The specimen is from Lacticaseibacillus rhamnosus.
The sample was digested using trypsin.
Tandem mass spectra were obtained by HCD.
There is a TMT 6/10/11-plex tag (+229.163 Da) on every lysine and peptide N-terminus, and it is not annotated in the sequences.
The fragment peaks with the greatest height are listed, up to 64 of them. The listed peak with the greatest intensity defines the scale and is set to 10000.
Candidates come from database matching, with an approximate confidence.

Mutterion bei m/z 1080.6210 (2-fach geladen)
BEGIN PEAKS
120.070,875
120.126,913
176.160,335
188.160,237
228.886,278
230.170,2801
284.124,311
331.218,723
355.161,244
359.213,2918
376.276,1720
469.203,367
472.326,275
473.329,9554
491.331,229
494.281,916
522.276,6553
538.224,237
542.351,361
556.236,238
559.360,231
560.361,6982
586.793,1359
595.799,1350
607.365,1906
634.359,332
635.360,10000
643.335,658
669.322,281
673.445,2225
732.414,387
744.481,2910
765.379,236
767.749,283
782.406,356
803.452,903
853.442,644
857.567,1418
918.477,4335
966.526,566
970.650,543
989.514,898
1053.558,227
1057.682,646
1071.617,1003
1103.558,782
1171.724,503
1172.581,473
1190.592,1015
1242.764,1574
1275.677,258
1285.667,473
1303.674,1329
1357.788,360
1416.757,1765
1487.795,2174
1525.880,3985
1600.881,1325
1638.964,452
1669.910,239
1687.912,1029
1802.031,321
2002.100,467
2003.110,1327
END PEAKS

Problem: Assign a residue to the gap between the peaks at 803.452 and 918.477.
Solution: With a residue mass of 115.027, aspartate (D) matches the gap of 115.025.

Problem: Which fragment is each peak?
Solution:
* 376.276 = y1 +K
* 473.329 = y2 +P
* 560.361 = y3 +S
* 673.445 = y4 +I
* 744.481 = y5 +A
* 857.567 = y6 +L
* 970.650 = y7 +L
* 1057.682 = y8 +S
* 1171.724 = y9 +N
* 1242.764 = y10 +A
* 1357.788 = y11 +D
* 1525.880 = y13 +PA
* 1638.964 = y14 +L
* 1802.031 = y15 +Y
* 359.213 = b1 +E
* 522.276 = b2 +Y
* 635.360 = b3 +L
* 732.414 = b4 +P
* 803.452 = b5 +A
* 918.477 = b6 +D
* 989.514 = b7 +A
* 1103.558 = b8 +N
* 1190.592 = b9 +S
* 1303.674 = b10 +L
* 1416.757 = b11 +L
* 1487.795 = b12 +A
* 1600.881 = b13 +I
* 1687.912 = b14 +S
* 542.351 = y3-H2O
* 1172.581 = b9-H2O
* 1285.667 = b10-H2O
* 1669.910 = b14-H2O
* 331.218 = a1
* 494.281 = a2
* 607.365 = a3
* 1275.677 = a10
* 1071.617 = precursor-H2O 2+
* 284.124 = int. PAD
* 355.161 = int. PADA
* 469.203 = int. PADAN
* 556.236 = int. PADANS
* 230.170 = cleaved tag

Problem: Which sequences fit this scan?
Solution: EYLPADANSLLAISPK, 99%

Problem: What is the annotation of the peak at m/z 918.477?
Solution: At m/z 918.477 the ion is b6, which denotes the first 6 residues (EYLPAD), charge 1+.